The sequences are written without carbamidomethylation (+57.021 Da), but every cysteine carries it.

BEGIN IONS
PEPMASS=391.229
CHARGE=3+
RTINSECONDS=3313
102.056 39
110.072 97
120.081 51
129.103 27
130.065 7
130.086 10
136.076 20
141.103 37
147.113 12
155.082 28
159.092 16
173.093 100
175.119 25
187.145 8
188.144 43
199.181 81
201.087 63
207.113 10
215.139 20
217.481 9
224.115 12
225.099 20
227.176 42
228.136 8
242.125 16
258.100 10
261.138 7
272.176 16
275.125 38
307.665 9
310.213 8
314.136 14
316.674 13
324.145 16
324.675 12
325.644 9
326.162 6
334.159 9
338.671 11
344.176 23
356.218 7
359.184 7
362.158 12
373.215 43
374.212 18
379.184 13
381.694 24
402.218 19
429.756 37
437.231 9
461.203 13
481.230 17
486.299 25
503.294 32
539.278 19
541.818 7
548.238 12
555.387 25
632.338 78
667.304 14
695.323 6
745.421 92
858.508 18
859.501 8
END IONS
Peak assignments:
175.119 → y1 +R
503.294 → y4 +EAK
632.338 → y5 +E
316.674 → y5(2+)
745.421 → y6 +L
373.215 → y6(2+)
858.508 → y7 +L
429.756 → y7(2+)
486.299 → y8(2+) +L
201.087 → b2 +AE
307.665 → y5-H2O(2+)
541.818 → y9-H2O(2+)
173.093 → a2
356.218 → ELL internal
102.056 → imm E
Suggested sequence: AELLLEEAKR (99%)
Formula: C51H90N14O17
Theoretical neutral mass: 1170.6608 Da
Share of listed intensity explained: 38%
Cleavages seen: 6 of 9
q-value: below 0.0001
Protein match: Laminin subunit beta-1 (Lamb1, P02469)
Location: 1571-1580
Organism: Mus musculus
Order not fixed by the main ion series: A1-E2, E7-K9

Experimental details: In terms of species, the sample is from Mus musculus. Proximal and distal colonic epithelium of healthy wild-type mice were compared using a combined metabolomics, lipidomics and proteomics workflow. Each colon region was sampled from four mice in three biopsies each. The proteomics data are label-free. Sample conditions: genotype: wild type; health: healthy. Digestion protease: trypsin. The instrument was Q Exactive HF-X, and the fragmentation method was HCD.